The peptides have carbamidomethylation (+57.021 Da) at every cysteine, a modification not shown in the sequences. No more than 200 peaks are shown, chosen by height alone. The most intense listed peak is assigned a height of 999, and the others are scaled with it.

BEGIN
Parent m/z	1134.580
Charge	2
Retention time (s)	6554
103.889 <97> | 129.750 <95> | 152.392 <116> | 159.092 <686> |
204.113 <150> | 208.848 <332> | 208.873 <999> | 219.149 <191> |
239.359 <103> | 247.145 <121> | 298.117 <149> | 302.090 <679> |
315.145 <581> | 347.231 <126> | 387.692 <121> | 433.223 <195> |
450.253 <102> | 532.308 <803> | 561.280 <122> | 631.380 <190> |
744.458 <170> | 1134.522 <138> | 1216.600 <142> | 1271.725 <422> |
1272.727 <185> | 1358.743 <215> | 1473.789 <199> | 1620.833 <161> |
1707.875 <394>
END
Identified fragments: y3 at 347.231 | y5 at 532.308 | y6 at 631.380 | y7 at 744.458 | y12 at 1271.725 | y13 at 1358.743 | y14 at 1473.789 | y15 at 1620.833 | y16 at 1707.875 | b2 at 247.145 | b3 at 433.223 | b4 at 561.280 | a2 at 219.149 | internal WQ at 315.145 | imm(W) at 159.092 | y12 13C at 1272.727
Leading candidate: FVWQSFDSPTDTLLVGQSLK - high
Formula: C105H158N24O32 | Bond coverage: 11 of 19 | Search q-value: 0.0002

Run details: Organism(s): Arabidopsis thaliana. Recorded for this sample: strain: Columbia-0; genotype: wild type. The protease here was trypsin. Mass spectrometer: Q Exactive HF. Fragmentation method: HCD.